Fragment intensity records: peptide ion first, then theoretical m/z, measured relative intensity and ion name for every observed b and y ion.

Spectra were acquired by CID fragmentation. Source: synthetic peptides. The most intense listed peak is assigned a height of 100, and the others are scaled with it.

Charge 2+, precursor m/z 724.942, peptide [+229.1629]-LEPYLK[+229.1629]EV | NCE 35
343.254, int 24 [b1];
472.297, int 67 [b2];
569.350, int 2 [b3];
601.881, int 21 [b6^2];
604.387, int 13 [y3];
666.402, int 36 [b7^2];
717.471, int 5 [y4];
732.413, int 6 [b4];
845.497, int 8 [b5];
880.534, int 4 [y5];
977.587, int 100 [y6];
1106.630, int 24 [y7]

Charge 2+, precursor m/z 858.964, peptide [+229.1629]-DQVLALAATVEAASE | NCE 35
377.167, int 3 [y4];
473.256, int 3 [b2];
506.209, int 17 [y5];
572.324, int 4 [b3];
605.278, int 4 [y6];
685.408, int 6 [b4];
706.325, int 100 [y7];
756.445, int 17 [b5];
777.362, int 14 [y8];
848.400, int 6 [y9];
869.529, int 13 [b6];
940.567, int 18 [b7];
961.484, int 5 [y10];
1011.604, int 23 [b8];
1032.521, int 3 [y11];
1112.651, int 12 [b9];
1145.605, int 3 [y12];
1211.720, int 12 [b10];
1340.762, int 5 [b11];
1411.799, int 3 [b12]

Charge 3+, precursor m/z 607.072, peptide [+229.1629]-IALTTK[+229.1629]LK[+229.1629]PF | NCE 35
263.139, int 7 [y2];
343.254, int 20 [b1];
414.291, int 20 [b2];
527.375, int 15 [b3];
543.868, int 44 [b6^2];
545.873, int 10 [y5^2];
596.397, int 10 [y6^2];
600.410, int 12 [b7^2];
620.397, int 7 [y3];
628.423, int 5 [b4];
646.921, int 32 [y7^2];
703.463, int 24 [y8^2];
729.471, int 7 [b5];
733.481, int 15 [y4];
738.981, int 100 [y9^2];
779.039, int 24 [b8^2];
1086.729, int 2 [b6]

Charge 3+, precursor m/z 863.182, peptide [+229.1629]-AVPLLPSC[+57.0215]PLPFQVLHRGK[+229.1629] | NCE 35
301.207, int 11 [b1];
376.276, int 3 [y1];
400.276, int 20 [b2];
433.297, int 3 [y2];
497.328, int 1 [b3];
589.398, int 3 [y3];
610.413, int 11 [b4];
655.898, int 9 [y9^2];
712.440, int 2 [y10^2];
723.497, int 24 [b5];
726.457, int 4 [y4];
820.549, int 3 [b6];
839.541, int 5 [y5];
840.982, int 6 [y12^2];
884.498, int 3 [y13^2];
907.581, int 1 [b7];
933.024, int 75 [y14^2];
938.610, int 2 [y6];
989.567, int 12 [y15^2];
1000.074, int 1 [b16^2];
1046.109, int 2 [y16^2];
1066.668, int 2 [y7];
1067.612, int 4 [b8];
1078.124, int 2 [b17^2];
1094.635, int 100 [y17^2];
1106.635, int 2 [b18^2];
1144.169, int 9 [y18^2];
1213.737, int 1 [y8];
1277.749, int 3 [b10];
1310.789, int 10 [y9];
1520.926, int 3 [y11];
1521.870, int 3 [b12];
1865.042, int 2 [y14]

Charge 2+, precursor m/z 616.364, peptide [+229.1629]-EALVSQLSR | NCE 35
175.119, int 5 [y1];
262.151, int 3 [y2];
359.213, int 58 [b1];
375.235, int 6 [y3];
401.743, int 11 [y7^2];
430.250, int 56 [b2];
503.294, int 12 [y4];
543.334, int 96 [b3];
590.326, int 50 [y5];
642.402, int 98 [b4];
689.394, int 49 [y6];
729.434, int 29 [b5];
802.478, int 49 [y7];
857.493, int 64 [b6];
873.515, int 100 [y8];
970.577, int 49 [b7];
1057.609, int 38 [b8]

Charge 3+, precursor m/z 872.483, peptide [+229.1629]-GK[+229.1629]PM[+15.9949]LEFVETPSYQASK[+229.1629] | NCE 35
322.728, int 2 [b2^2];
376.276, int 8 [y1];
463.308, int 16 [y2];
501.315, int 2 [b5^2];
505.279, int 22 [y7^2];
534.345, int 26 [y3];
555.803, int 8 [y8^2];
565.836, int 16 [b6^2];
639.370, int 34 [b7^2];
644.450, int 8 [b2];
662.403, int 18 [y4];
688.904, int 32 [b8^2];
753.426, int 72 [b9^2];
803.949, int 72 [b10^2];
825.467, int 10 [y5];
895.992, int 6 [b12^2];
912.499, int 10 [y6];
977.523, int 2 [b13^2];
1009.552, int 100 [y7];
1041.553, int 16 [b14^2];
1077.071, int 8 [b15^2];
1110.599, int 22 [y8];
1120.587, int 6 [b16^2];
1130.664, int 4 [b6];
1239.642, int 18 [y9];
1277.733, int 2 [b7];
1338.710, int 6 [y10];
1376.801, int 4 [b8];
1485.779, int 4 [y11];
1505.844, int 6 [b9];
1606.891, int 8 [b10]

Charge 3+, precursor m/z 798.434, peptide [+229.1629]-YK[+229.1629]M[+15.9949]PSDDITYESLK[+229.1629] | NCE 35
376.276, int 50 [y1];
489.360, int 25 [y2];
576.392, int 62 [y3];
599.332, int 88 [y8^2];
656.336, int 100 [b7^2];
656.845, int 38 [y9^2];
705.434, int 50 [y4];
712.878, int 50 [b8^2];
763.402, int 50 [b9^2];
844.934, int 38 [b10^2];
868.498, int 38 [y5];
909.455, int 50 [b11^2];
952.971, int 38 [b12^2];
969.545, int 88 [y6];
1001.034, int 12 [y13^2];
1082.630, int 75 [y7];
1197.656, int 50 [y8]

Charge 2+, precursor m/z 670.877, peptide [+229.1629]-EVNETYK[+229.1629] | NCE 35
359.213, int 75 [b1];
376.276, int 42 [y1];
385.218, int 2 [y4^2];
458.281, int 41 [b2];
491.774, int 3 [y6^2];
539.339, int 30 [y2];
572.324, int 36 [b3];
640.387, int 100 [y3];
701.367, int 58 [b4];
769.429, int 32 [y4];
802.414, int 19 [b5];
883.472, int 72 [y5];
965.478, int 25 [b6];
982.541, int 73 [y6]

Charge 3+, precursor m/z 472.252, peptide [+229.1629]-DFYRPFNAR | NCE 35
175.119, int 9 [y1];
246.156, int 3 [y2];
302.664, int 21 [y5^2];
345.197, int 54 [b1];
360.199, int 9 [y3];
380.714, int 3 [y6^2];
406.219, int 88 [b4^2];
454.745, int 3 [b5^2];
462.246, int 4 [y7^2];
492.266, int 33 [b2];
507.267, int 12 [y4];
528.279, int 13 [b6^2];
535.780, int 79 [y8^2];
585.301, int 39 [b7^2];
604.320, int 100 [y5];
620.819, int 40 [b8^2];
655.329, int 24 [b3]

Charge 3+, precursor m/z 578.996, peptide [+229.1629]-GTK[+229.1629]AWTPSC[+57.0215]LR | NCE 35
175.119, int 6 [y1];
287.192, int 2 [b1];
288.203, int 2 [y2];
316.663, int 2 [y5^2];
373.252, int 13 [b3^2];
388.239, int 4 [b2];
408.771, int 21 [b4^2];
448.234, int 2 [y3];
501.810, int 55 [b5^2];
535.266, int 4 [y4];
552.334, int 100 [b6^2];
632.318, int 49 [y5];
644.377, int 26 [b8^2];
674.374, int 9 [y9^2];
724.392, int 51 [b9^2];
724.898, int 11 [y10^2];
733.366, int 21 [y6];
745.497, int 6 [b3];
780.934, int 36 [b10^2];
816.534, int 2 [b4];
919.445, int 11 [y7];
990.483, int 9 [y8];
1002.614, int 4 [b5];
1103.661, int 4 [b6]

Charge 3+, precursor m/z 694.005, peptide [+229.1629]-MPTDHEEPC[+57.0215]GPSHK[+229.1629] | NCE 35
257.171, int 2 [y2^2];
300.687, int 2 [y3^2];
349.213, int 4 [y4^2];
361.211, int 13 [b1];
376.276, int 21 [y1];
377.724, int 13 [y5^2];
406.202, int 13 [b5^2];
458.263, int 9 [b2];
470.723, int 21 [b6^2];
506.266, int 100 [y7^2];
513.335, int 21 [y2];
535.245, int 38 [b7^2];
559.311, int 3 [b3];
570.787, int 12 [y8^2];
583.771, int 9 [b8^2];
600.367, int 7 [y3];
635.308, int 6 [y9^2];
663.786, int 26 [b9^2];
674.338, int 49 [b4];
697.419, int 3 [y4];
703.838, int 25 [y10^2];
740.824, int 2 [b11^2];
754.441, int 25 [y5];
761.351, int 2 [y11^2];
784.340, int 6 [b12^2];
811.397, int 14 [b5];
852.869, int 7 [b13^2];
860.402, int 40 [y13^2];
914.472, int 5 [y6];
940.440, int 21 [b6];
1011.524, int 44 [y7];
1069.482, int 56 [b7];
1140.567, int 4 [y8];
1326.566, int 2 [b9];
1383.587, int 2 [b10]

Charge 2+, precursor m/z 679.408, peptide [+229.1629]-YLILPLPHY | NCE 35
319.140, int 8 [y2];
393.234, int 2 [b1];
416.193, int 41 [y3];
506.318, int 4 [b2];
588.871, int 46 [b8^2];
619.402, int 15 [b3];
626.330, int 16 [y5];
732.486, int 42 [b4];
739.414, int 4 [y6];
829.539, int 5 [b5];
852.498, int 1 [y7];
942.623, int 100 [b6];
965.582, int 2 [y8];
1039.675, int 2 [b7]

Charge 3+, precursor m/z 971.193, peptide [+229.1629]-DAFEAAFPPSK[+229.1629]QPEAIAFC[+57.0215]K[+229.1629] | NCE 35
345.197, int 8 [b1];
376.276, int 6 [y1];
377.710, int 2 [y4^2];
416.234, int 10 [b2];
536.306, int 14 [y2];
563.303, int 14 [b3];
582.818, int 1 [y8^2];
683.375, int 18 [y3];
692.345, int 32 [b4];
754.412, int 37 [y4];
763.382, int 49 [b5];
810.445, int 22 [b11^2];
825.476, int 11 [y10^2];
834.419, int 100 [b6];
867.496, int 11 [y5];
868.992, int 23 [y11^2];
874.475, int 68 [b12^2];
917.518, int 47 [y12^2];
923.001, int 2 [b13^2];
938.533, int 39 [y6];
981.488, int 70 [b7];
987.522, int 9 [b14^2];
1023.041, int 14 [b15^2];
1039.579, int 47 [y14^2];
1067.576, int 3 [y7];
1075.098, int 14 [y15^2];
1078.541, int 5 [b8];
1079.583, int 15 [b16^2];
1110.616, int 34 [y16^2];
1115.101, int 11 [b17^2];
1164.628, int 82 [y8];
1175.593, int 13 [b9];
1188.636, int 10 [b18^2];
1248.672, int 17 [y18^2];
1268.651, int 2 [b19^2];
1284.190, int 18 [y19^2];
1292.687, int 9 [y9];
1619.883, int 1 [b11];
1649.945, int 1 [y10];
1747.942, int 2 [b12];
1834.030, int 4 [y12];
1931.083, int 6 [y13]